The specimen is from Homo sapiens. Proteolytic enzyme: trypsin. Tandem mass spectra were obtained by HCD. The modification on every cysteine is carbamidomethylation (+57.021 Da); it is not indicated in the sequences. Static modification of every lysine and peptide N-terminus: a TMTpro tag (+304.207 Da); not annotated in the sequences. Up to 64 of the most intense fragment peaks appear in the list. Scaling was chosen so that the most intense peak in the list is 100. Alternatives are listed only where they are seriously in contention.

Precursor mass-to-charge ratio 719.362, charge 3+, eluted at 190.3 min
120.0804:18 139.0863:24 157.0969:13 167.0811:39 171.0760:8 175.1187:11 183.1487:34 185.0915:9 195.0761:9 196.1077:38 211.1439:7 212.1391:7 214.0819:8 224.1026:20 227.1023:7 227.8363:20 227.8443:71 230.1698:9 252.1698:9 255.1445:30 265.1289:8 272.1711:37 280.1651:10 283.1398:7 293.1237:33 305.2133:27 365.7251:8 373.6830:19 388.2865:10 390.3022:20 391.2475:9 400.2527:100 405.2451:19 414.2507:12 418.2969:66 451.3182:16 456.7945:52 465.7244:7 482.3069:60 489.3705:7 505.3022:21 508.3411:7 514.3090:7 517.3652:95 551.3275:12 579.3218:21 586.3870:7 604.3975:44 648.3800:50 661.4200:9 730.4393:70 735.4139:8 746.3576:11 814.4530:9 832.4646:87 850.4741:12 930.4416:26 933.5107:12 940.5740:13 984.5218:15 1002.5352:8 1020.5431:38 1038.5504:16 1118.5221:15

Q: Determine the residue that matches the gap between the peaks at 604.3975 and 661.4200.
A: A gap of 57.0225 fits glycine (G), residue mass 57.0215.

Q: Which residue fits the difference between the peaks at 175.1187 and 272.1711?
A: Between the peaks lies a gap of 97.0524, matching proline (P), for which the residue mass is 97.0528.

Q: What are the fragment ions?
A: y1 = 175.12, y2 = 272.17, y4 = 482.31, y6 = 746.36, y6²⁺ = 373.68, y8 = 930.44, y8²⁺ = 465.72, y10 = 1118.52, b1 = 418.30, b2 = 517.37, b3 = 604.40, b4 = 661.42, b7 = 1038.55, y2-NH3 = 255.14, y5-H3PO4 = 551.33, y6-H3PO4 = 648.38, y7-H3PO4 = 735.41, y8-H3PO4 = 832.46, y9-H3PO4 = 933.51, b3-H2O = 586.39, b5-H3PO4 = 730.44, b7-H3PO4 = 940.57, b7-H2O = 1020.54, a1 = 390.30, a2 = 489.37, int(PS-CO) = 157.10, int(PS-H2O) = 167.08, int(PI-CO) = 183.15, int(PS) = 185.09, int(PI) = 211.14, intact tag = 305.21

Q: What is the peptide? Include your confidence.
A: IVSGS[Phospho]PISTPSPS[Phospho]PLPR
Certainty: 0.99

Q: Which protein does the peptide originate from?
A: YEATS domain-containing protein 2 (YEATS2, Q9ULM3), residues 461 to 477.

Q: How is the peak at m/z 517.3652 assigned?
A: The peak at m/z 517.3652 is the ion b2, which here means the first 2 residues (IV), charge 1+.

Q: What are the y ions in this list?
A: y1, y2, y4, y6, y8 and y10.